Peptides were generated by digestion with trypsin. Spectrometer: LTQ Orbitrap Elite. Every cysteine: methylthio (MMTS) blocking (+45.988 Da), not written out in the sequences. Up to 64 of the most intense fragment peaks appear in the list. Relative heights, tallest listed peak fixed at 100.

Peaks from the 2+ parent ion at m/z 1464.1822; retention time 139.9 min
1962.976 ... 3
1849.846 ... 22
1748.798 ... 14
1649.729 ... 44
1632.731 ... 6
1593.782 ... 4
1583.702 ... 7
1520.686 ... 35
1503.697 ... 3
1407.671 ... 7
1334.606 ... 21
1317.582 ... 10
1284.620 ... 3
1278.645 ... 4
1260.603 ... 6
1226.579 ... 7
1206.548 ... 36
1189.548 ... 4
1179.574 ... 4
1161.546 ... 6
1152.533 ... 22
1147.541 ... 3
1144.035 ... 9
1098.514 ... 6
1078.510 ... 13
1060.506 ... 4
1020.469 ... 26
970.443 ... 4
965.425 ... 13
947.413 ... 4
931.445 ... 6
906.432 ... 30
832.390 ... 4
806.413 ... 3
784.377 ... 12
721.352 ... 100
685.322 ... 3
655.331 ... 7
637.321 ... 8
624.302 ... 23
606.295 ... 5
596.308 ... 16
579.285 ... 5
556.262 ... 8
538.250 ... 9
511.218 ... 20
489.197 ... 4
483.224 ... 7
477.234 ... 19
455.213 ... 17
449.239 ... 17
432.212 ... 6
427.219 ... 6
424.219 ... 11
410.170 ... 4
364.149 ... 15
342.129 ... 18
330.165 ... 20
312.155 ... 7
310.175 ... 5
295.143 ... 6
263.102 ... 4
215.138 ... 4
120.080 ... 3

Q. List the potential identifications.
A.
#1 ITDFFPEDITVEWQWNGQPAENYK (0.99)

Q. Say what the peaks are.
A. 120.080 [immonium F], 215.138 [b2], 263.102 [internal-DF], 295.143 [internal-FF], 310.175 [y2], 312.155 [b3-H2O], 330.165 [b3], 342.129 [internal-PED], 364.149 [internal-TDF], 410.170 [internal-DFF], 424.219 [y3], 449.239 [a4], 455.213 [internal-PEDI], 477.234 [b4], 489.197 [internal-FPED], 511.218 [internal-TDFF], 556.262 [internal-PEDIT], 596.308 [a5], 606.295 [b5-H2O], 624.302 [b5], 655.331 [internal-PEDITV], 721.352 [b6], 832.390 [b7-H2O], 906.432 [y8], 947.413 [b8-H2O], 965.425 [b8], 1020.469 [y9], 1060.506 [b9-H2O], 1078.510 [b9], 1152.533 [y19++], 1161.546 [b10-H2O], 1206.548 [y10], 1260.603 [b11-H2O], 1317.582 [y11-NH3], 1334.606 [y11], 1407.671 [b12], 1520.686 [y12], 1649.729 [y13], 1748.798 [y14], 1849.846 [y15]